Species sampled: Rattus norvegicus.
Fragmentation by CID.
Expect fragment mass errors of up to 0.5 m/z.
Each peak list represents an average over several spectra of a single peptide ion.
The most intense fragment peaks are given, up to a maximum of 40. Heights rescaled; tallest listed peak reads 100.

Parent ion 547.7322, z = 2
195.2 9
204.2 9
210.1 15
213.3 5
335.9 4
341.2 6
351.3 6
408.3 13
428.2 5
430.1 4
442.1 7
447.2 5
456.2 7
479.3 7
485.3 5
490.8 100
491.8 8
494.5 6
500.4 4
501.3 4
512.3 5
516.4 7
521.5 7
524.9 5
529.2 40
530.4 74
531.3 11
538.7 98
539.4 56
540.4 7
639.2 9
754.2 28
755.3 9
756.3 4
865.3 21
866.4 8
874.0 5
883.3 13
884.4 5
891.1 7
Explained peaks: 195.2 b2-17, 204.2 y2, 341.2 b3, 351.3 y3, 408.3 y4, 428.2 a4, 456.2 b4, 479.3 y5, 490.8 y9^2, 538.7 parent-18^2, 639.2 y6, 754.2 y7, 755.3 y7+i, 865.3 y8-18, 866.4 y8-18+i, 883.3 y8, 884.4 y8+i
ID: NPEDC[Carbamidomethyl]AGFGK [99%]
Calculated mass: 1093.4499 Da
Matched intensity: 54%
Bonds covered: 8 of 9
Order not fixed by the main ion series: G9-K10